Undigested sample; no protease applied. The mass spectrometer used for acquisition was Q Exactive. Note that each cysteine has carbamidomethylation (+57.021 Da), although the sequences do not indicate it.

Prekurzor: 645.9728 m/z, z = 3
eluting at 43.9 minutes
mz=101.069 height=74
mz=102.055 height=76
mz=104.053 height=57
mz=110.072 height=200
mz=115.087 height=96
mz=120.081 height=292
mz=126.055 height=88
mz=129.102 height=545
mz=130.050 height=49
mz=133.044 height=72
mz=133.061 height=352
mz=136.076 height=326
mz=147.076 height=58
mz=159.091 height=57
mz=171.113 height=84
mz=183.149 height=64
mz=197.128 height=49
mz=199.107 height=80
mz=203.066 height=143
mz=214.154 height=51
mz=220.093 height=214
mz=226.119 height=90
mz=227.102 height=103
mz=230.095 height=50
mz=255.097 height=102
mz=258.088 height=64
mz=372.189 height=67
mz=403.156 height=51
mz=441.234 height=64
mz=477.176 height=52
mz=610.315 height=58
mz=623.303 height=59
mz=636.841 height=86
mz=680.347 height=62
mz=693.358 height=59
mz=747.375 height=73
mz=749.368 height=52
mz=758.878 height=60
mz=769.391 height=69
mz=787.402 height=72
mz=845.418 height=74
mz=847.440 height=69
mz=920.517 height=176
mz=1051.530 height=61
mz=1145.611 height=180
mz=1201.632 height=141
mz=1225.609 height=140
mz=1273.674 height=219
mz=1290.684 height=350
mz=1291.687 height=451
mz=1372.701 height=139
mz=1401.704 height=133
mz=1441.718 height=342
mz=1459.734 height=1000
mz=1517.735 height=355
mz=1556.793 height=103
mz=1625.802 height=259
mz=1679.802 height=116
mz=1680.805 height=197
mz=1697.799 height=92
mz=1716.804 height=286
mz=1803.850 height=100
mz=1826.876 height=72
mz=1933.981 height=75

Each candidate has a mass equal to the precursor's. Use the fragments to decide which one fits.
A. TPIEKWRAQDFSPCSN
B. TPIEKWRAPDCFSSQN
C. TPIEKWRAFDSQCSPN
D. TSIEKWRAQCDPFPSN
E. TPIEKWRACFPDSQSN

A, that is, TPIEKWRAQDFSPCSN. b and y ions with a match: 10 for A, 4 for B, 6 for C, 4 for D and 6 for E.

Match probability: 0.99
Ion assignments: [(1459.734, "b12"), (133.061, "y1"), (1441.718, "b12-H2O"), (120.081, "F immonium"), (1716.804, "b14"), (220.093, "y2"), (203.066, "y2-NH3"), (1372.701, "b11"), (1556.793, "b13"), (1803.850, "b15"), (171.113, "a2"), (199.107, "b2"), (102.055, "E immonium"), (101.069, "Q immonium"), (133.044, "C(cam) immonium"), (441.234, "b4"), (159.091, "W immonium"), (477.176, "y4")]